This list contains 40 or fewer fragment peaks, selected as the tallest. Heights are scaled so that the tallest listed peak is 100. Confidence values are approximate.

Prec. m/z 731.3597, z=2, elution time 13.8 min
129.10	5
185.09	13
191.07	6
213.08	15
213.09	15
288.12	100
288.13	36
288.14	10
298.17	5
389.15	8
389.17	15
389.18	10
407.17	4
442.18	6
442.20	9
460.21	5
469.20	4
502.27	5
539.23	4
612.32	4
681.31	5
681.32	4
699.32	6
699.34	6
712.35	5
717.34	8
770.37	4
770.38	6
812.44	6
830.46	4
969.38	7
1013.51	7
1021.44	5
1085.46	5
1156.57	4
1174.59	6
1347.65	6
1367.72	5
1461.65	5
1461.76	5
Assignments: {"y2": 191.07, "y3": 288.12, "b8": 717.34, "b13": 1174.59, "b3-H2O": 298.17, "b8-H2O": 699.32, "b13-H2O": 1156.57}
Leading candidate: ITTDAAGSIATATPDG
Probability correct: 0.90
Molecular formula: C60H100N16O26; Calculated mass: 1460.6995 Da; Mass error: +3.7 ppm; Source protein: N-acetyl-D-glucosamine kinase (NAGK, Q9UJ70); Order not fixed by the main ion series: I1-S8, I9-T13, D15-G16

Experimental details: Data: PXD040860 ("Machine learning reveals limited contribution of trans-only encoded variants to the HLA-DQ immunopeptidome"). The sample material stems from Homo sapiens. Recorded for this sample: run type: fraction series; strain: IHW09090; material: HLA-homozygous B lymphoblastoid cells; medium: RPMI with 15% fetal bovine serum and sodium pyruvate; extract: HLA-DQ-bound peptides (SPVL3 antibody affinity eluate); fraction: RP-HPLC fraction 18. The peptides under study were measured in the absence of a protease digestion step. Instrument of acquisition: TripleTOF 5600.